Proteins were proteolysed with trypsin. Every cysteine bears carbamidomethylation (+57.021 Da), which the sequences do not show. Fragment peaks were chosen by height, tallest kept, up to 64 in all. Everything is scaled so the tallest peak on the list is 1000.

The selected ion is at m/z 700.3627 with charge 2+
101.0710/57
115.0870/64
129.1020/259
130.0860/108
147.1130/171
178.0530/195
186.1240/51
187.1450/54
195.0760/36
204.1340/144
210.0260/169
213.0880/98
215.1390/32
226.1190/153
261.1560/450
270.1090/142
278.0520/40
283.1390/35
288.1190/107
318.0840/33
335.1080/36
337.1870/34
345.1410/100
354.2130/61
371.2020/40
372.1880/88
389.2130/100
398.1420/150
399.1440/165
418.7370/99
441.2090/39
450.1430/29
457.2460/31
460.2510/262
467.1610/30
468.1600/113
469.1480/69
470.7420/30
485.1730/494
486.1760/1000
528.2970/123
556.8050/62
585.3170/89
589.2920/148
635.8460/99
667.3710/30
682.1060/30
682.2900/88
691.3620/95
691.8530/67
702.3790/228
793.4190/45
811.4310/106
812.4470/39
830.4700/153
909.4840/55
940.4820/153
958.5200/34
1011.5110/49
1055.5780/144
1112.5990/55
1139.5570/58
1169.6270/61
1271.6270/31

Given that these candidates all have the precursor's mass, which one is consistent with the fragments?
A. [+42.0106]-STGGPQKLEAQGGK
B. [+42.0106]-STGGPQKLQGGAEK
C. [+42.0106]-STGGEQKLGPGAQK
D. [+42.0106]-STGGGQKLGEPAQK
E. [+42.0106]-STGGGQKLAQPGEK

Chosen: A ([+42.0106]-STGGPQKLEAQGGK).

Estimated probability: 99%
Assignments:
147.11	y1+
204.13	y2+
261.16	y3+
389.21	y4+
460.25	y5+
589.29	y6+
702.38	y7+
830.47	y8+
958.52	y9+
1055.58	y10+
528.30	y10++
1112.60	y11+
556.81	y11++
1169.63	y12+
585.32	y12++
635.85	y13++
288.12	b3+
345.14	b4+
811.43	b8+
940.48	b9+
470.74	b9++
1011.51	b10+
1139.56	b11+
129.10	y1-H2O+
130.09	y1-NH3+
186.12	y2-H2O+
371.20	y4-H2O+
372.19	y4-NH3+
213.09	b2-H2O+
270.11	b3-H2O+
793.42	b8-H2O+
691.36	precursor-H2O++
691.85	precursor-NH3++
226.12	int. PQ
283.14	int. GPQ
354.21	int. PQK
101.07	Q immonium